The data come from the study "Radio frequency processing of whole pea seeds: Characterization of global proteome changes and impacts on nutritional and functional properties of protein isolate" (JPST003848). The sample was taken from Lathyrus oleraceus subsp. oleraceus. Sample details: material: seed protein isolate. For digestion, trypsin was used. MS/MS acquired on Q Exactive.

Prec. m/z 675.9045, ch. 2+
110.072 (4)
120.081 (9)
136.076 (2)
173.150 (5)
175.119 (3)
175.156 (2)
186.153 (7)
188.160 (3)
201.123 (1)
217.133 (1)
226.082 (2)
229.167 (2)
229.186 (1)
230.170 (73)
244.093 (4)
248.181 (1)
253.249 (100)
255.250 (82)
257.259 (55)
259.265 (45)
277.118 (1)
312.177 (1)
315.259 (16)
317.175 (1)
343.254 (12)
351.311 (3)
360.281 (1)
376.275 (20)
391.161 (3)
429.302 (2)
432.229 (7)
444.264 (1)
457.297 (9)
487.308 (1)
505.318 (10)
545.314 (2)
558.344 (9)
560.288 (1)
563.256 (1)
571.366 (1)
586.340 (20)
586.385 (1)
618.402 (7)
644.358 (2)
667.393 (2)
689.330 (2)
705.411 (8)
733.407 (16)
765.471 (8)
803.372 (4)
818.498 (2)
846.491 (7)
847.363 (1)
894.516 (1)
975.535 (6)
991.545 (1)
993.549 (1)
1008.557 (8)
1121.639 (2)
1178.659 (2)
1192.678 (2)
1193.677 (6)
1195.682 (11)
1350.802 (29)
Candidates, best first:
  [TMT6plex]-LNEFLEK[TMT6plex], 99%
Theoretical neutral mass: 1349.7960 Da
Intensity explained: 42%
Bond coverage: 6 of 6
Peaks accounted for: 376.275 is y1; 505.318 is y2; 618.402 is y3; 765.471 is y4; 894.516 is y5; 1008.557 is y6; 343.254 is b1; 457.297 is b2; 586.340 is b3; 733.407 is b4; 846.491 is b5; 975.535 is b6; 487.308 is y2-H2O; 315.259 is a1; 429.302 is a2; 558.344 is a3; 705.411 is a4; 818.498 is a5; 667.393 is p-NH3++; 1350.802 is p; 391.161 is int(NEF); 120.081 is imm F; 230.170 is whole tag